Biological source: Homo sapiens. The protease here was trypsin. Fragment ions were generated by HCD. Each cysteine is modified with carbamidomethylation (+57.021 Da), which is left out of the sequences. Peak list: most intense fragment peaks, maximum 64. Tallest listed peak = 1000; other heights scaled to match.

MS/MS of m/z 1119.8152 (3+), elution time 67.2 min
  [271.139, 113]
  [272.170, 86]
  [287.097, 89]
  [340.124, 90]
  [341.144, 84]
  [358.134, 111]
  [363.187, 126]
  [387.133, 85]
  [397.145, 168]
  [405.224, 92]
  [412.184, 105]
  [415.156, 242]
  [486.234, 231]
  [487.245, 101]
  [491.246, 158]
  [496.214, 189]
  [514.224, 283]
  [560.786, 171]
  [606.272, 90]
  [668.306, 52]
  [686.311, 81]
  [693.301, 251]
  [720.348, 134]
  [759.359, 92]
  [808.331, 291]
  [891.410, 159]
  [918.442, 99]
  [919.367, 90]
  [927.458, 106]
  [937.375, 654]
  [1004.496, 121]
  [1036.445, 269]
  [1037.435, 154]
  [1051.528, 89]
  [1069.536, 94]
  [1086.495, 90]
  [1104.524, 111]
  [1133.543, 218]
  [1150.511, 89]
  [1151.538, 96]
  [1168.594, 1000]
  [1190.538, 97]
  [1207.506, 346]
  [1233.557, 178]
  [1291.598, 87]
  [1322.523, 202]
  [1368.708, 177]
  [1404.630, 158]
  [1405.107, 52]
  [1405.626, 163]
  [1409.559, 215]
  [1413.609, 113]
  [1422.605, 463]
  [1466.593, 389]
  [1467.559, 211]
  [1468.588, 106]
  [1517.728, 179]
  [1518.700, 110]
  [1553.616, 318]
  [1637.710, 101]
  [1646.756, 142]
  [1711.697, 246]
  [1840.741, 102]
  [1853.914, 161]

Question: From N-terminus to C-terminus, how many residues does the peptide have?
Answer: Peptide length = 34 residues.

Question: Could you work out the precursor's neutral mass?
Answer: 3356.424 Da; that is (m/z − 1.00728) times 3.

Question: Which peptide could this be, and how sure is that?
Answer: DGGGAGVPGHLWEGNLEGTSGSDGNVEDSDQSEK
Estimated confidence: 99%

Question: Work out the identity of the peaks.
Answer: 363.187: y3, 491.246: y4, 606.272: y5, 693.301: y6, 808.331: y7, 937.375: y8, 1036.445: y9, 1207.506: y11, 1322.523: y12, 1409.559: y13, 1466.593: y14, 1553.616: y15, 1711.697: y17, 1840.741: y18, 1422.605: y27++, 287.097: b4, 358.134: b5, 415.156: b6, 514.224: b7, 668.306: b9, 918.442: b11, 1104.524: b12, 1233.557: b13, 1404.630: b15, 1517.728: b16, 759.359: b16++, 1646.756: b17, 919.367: y8-H2O, 1413.609: y27-H2O++, 340.124: b5-H2O, 397.145: b6-H2O, 496.214: b7-H2O, 1086.495: b12-H2O, 486.234: a7, 271.139: int GNV, 405.224: int PGHL, 720.348: int PGHLWE, 1405.626: b15 iso1

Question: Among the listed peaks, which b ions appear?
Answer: b4, b5, b6, b7, b9, b11, b12, b13, b15, b16 and b17.

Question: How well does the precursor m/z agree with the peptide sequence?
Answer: Expected m/z 1119.8173; deviation -1.9 ppm.

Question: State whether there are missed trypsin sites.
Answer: No, none.

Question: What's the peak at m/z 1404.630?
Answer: It is b15 at m/z 1404.630: the first 15 residues (DGGGAGVPGHLWEGN), charge 1+.